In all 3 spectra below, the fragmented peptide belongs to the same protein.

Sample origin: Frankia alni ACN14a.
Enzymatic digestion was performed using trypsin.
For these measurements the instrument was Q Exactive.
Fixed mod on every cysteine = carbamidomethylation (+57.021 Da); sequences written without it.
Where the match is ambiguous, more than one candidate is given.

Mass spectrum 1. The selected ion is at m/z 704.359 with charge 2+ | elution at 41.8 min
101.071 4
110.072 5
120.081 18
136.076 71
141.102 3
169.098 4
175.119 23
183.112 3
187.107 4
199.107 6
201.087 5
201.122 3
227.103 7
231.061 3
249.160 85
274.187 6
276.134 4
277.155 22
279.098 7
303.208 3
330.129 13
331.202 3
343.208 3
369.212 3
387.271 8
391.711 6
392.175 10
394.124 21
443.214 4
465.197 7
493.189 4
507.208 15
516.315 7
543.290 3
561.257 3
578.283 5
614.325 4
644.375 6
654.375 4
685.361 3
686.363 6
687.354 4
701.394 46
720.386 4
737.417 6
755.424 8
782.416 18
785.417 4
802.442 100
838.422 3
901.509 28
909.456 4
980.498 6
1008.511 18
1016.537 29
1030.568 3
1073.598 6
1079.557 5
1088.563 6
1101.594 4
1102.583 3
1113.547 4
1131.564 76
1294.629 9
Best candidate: LYDDVTGQELVR
Certainty: confident, 99%
Not ruled out: none
Labelled peaks:
ion	m/z
y1	175.12
y2	274.19
y3	387.27
y4	516.32
y5	644.38
y6	701.39
y7	802.44
y8	901.51
y9	1016.54
y10	1131.56
y11	1294.63
b2	277.16
b4	507.21
y7-NH3	785.42
y10-H2O	1113.55
a2	249.16
internal VT-H2O	183.11
internal VT	201.12
internal DD	231.06
internal YD	279.10
internal DDV	330.13
internal YDD	394.12
internal YDDV	493.19
imm Q	101.07
imm Y	136.08

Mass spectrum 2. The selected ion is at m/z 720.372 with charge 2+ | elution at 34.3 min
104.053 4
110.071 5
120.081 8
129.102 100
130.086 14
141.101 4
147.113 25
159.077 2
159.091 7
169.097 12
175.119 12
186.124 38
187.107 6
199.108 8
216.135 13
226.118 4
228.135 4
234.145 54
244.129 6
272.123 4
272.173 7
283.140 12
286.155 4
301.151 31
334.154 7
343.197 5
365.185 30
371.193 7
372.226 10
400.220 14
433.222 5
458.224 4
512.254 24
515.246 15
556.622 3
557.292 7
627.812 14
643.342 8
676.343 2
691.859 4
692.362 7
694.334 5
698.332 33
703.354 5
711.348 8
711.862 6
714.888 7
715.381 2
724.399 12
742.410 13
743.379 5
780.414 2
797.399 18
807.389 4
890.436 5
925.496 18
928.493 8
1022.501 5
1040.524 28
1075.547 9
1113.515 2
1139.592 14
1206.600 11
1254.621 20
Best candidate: GKDVDKVWFMSK
Certainty: confident, 99%
Not ruled out: none
Labelled peaks:
ion	m/z
y1	147.11
y2	234.15
y3	365.19
y4	512.25
y5	698.33
y6	797.40
y7	925.50
y8	1040.52
y9	1139.59
y10	1254.62
y10^2+	627.81
y11^2+	691.86
b2	186.12
b3	301.15
b4	400.22
b5	515.25
b6	643.34
b7	742.41
b8	928.49
b10	1206.60
y1-H2O	129.10
y1-NH3	130.09
y2-H2O	216.14
b2-NH3	169.10
b3-H2O	283.14
b7-H2O	724.40
a4	372.23
p-NH3^2+	711.86
internal KD	244.13
internal VW	286.16
internal WF	334.15
internal KDV	343.20
internal VWF	433.22
internal KDVD	458.22
imm M	104.05
imm F	120.08
imm W	159.09
y11^2+ M+1	692.36

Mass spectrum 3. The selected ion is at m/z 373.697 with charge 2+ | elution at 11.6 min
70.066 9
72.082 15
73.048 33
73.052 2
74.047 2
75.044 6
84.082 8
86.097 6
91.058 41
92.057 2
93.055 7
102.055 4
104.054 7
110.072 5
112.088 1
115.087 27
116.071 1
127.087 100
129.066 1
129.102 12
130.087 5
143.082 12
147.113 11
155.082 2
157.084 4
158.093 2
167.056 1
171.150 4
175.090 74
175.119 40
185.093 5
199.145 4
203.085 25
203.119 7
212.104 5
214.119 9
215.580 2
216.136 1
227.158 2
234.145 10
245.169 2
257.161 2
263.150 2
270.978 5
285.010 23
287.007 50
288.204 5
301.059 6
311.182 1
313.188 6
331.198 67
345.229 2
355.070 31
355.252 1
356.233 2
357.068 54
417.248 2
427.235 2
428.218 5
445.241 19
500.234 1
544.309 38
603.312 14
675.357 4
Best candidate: AMVNPSK
Certainty: confident, 99%
Not ruled out: none
Labelled peaks:
ion	m/z
y1	147.11
y2	234.15
y3	331.20
y4	445.24
y5	544.31
b2	203.09
y1-H2O	129.10
y1-NH3	130.09
y2-H2O	216.14
y3-H2O	313.19
y4-H2O	427.24
y4-NH3	428.22
y4-H2O^2+	214.12
a2	175.09
imm P	70.07
imm V	72.08
imm K-NH3	84.08
imm M	104.05

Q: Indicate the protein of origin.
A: Transport associated protein (FRAAL6074, Q0RCX6).

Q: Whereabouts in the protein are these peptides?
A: GKDVDKVWFMSK (362-373), LYDDVTGQELVR (434-445), AMVNPSK (487-493).

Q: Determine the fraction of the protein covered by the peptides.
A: The coverage comes to 31 of 496 residues, or 6%.